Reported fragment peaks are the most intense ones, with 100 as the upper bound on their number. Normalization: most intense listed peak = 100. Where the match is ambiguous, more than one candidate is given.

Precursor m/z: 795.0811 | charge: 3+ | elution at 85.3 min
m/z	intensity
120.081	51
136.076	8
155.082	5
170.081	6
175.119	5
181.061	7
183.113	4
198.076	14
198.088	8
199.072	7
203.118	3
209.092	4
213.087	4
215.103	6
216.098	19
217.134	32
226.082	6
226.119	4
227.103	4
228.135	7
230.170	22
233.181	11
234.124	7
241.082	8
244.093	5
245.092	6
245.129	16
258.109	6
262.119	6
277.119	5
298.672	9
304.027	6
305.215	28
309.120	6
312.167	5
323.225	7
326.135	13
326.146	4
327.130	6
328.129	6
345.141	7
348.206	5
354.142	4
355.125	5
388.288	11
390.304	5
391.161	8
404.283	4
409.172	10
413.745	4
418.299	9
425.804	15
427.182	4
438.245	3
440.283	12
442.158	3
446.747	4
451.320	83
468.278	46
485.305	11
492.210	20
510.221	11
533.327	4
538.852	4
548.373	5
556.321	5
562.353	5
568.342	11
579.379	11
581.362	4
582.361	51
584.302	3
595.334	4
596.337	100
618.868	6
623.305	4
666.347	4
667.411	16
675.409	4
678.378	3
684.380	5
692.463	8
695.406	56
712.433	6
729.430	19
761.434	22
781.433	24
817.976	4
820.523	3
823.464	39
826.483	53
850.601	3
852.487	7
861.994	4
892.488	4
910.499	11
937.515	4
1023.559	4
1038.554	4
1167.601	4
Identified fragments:
451.320  y1
582.361  y2
729.430  y3
826.483  y4
413.745  y4^2
468.278  b1
596.337  b2
695.406  b3
823.464  b4
910.499  b5
1038.554  b6
1167.601  b7
937.515  y5-H2O
678.378  b3-NH3
892.488  b5-H2O
440.283  a1
568.342  a2
667.411  a3
198.088  int. QS-H2O
209.092  int. EP-H2O
216.098  int. QS
217.134  int. PF-CO
226.082  int. EN-H2O
227.103  int. EP
228.135  int. QV
234.124  int. NF-CO
244.093  int. EN
245.129  int. PF
258.109  int. QE
262.119  int. NF
277.119  int. FE
327.130  int. SQE-H2O
345.141  int. SQE
391.161  int. ENF
120.081  imm. F
136.076  imm. Y
305.215  intact tag
Hits:
1. [+304.2071]-YQVQSQENFEPFMK[+304.2071] | 99%
Formula: C96[13C]14H165N21[15N]4O31S | Monoisotopic mass: 2382.2175 Da | Share of listed intensity explained: 63% | Backbone bonds with an ion: 11 of 13 | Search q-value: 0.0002 | Source protein: Fatty acid-binding protein, liver (Fabp1, P02692) | Residues: 7-20 | Taxon: Rattus norvegicus | Stretches of unproven order: N8-E10

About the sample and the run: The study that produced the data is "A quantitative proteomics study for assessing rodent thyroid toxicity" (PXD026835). The sample is from Rattus norvegicus. The sample: strain: Wistar (RjHan:WI), male; material: liver; fraction: 1. The protein sample was treated with trypsin for digestion. Spectra from Q Exactive HF, fragmentation method HCD.